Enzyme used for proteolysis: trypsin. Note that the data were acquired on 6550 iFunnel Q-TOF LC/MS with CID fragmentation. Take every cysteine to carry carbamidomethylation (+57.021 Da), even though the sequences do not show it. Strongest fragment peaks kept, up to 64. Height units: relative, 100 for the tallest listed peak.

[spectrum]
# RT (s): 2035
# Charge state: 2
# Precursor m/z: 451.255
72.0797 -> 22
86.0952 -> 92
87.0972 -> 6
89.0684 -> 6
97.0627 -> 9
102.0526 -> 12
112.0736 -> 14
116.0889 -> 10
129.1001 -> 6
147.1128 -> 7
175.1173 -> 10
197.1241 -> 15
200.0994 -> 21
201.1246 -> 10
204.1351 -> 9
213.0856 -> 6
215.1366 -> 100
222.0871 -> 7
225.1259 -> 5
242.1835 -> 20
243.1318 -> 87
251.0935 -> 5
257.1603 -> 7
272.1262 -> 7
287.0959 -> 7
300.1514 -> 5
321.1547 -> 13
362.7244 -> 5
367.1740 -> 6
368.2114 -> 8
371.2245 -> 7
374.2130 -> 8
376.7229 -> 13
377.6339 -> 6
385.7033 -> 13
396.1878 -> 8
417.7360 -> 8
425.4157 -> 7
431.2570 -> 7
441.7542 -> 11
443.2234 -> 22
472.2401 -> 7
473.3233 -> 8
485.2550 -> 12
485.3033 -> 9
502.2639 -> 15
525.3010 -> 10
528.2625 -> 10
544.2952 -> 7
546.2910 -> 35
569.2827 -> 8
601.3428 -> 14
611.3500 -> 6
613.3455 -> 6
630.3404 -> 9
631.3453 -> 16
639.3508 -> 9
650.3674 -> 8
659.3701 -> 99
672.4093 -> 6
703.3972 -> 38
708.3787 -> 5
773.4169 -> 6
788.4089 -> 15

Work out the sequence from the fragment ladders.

A neutral mass of 900.495 Da follows from the precursor at m/z 451.255 with charge 2+.

From the C-terminus, the y series, with water plus one proton (19.018) as its origin:
y1 147.1128: +128.0950 = K
y 431.2570: +284.1442 = possibly F + H, or Q + R (order not shown)
y 546.2910: +115.0340 = D
y 659.3701: +113.0791 = L/I
y 788.4089: +129.0388 = E
Step from the final y ion to the whole peptide (MH+): 113.09 = L/I

In the b series, reading runs from the N-terminus and begins at a proton (1.007):
b2 243.1318: +242.1245 = possibly E + L/I, or K + N (order not shown)
b 528.2625: +285.1307 = possibly E + R, or V + W (order not shown)
End of the b ladder to MH+ - H2O: 355.23 = a gap that this step does not resolve

b 528.2625 plus y 431.2570 differs from the neutral mass plus two protons by 57.01 = G
b 528.2625 plus y 147.1128 differs from the neutral mass plus two protons by 227.13 = possibly A + R, or L/I + N, or Q + V (order not shown)

So far the sequence reads LELDG{227.13}K, with masses in place of the unread parts. Mass does not tell L from I, so L stands for either.

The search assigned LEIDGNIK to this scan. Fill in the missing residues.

227.13 Da is NI, whose residues add up to 227.127.
Peptide mass: 900.492 Da (calculated).

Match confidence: very high, 99%
Identified fragments: 86.0952 Imm-L/I; 87.0972 Imm-L/I isotope; 129.1001 y1-H2O; 147.1128 y1; 215.1366 a2; 225.1259 b2-H2O; 242.1835 y2-H2O; 243.1318 b2; 287.0959 internal-DGN; 385.7033 y7-H2O²⁺; 431.2570 y4; 528.2625 b5; 546.2910 y5; 659.3701 y6; 788.4089 y7